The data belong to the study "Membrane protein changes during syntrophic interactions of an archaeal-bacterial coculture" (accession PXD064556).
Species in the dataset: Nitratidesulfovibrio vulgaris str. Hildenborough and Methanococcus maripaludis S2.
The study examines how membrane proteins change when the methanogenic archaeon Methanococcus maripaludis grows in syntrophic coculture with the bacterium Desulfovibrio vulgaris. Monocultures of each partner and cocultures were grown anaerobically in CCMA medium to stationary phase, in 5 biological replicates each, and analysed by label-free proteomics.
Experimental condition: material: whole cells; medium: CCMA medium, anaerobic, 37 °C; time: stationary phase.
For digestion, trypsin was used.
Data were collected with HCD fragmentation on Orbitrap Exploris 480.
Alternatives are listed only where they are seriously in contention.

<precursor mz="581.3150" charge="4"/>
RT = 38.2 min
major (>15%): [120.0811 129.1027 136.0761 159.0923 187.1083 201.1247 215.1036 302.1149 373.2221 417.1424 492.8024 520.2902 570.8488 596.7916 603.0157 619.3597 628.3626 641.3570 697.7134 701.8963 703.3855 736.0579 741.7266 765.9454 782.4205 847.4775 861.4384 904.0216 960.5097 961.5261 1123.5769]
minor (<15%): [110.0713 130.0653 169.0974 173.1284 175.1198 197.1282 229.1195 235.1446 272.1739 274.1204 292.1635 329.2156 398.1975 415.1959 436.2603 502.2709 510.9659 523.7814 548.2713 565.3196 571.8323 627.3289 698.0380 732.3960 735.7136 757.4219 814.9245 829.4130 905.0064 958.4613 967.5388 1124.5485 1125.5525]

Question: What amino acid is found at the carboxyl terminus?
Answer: R, arginine.

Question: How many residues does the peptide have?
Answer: Residue count: 19.

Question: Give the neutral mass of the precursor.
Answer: Applying (m/z − 1.00728) × 4 yields 2321.231 Da.

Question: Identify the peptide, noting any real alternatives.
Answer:
1. VDWDLYKFDGVIVDRVNLR | 99%

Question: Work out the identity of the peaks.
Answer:
y18+++	741.7266
y12++	701.8963
y13++	765.9454
Imm-Y	136.0761
y14++	847.4775
y10++	570.8488
y17+++	703.3855
y16+++	641.3570
y11-H2O++	619.3597
Imm-F	120.0811
Imm-W	159.0923
y16++	961.5261
y11++	628.3626
int(DWD)	417.1424
int(DW)	302.1149
a2	187.1083
y15++	904.0216
b2	215.1036
y15+++	603.0157
int(DL-CO)	201.1247
y8++	492.8024
int(DW-CO)	274.1204
y5++	329.2156
y1	175.1198
int(DL)	229.1195
y14+++	565.3196
y13+++	510.9659
y7++	436.2603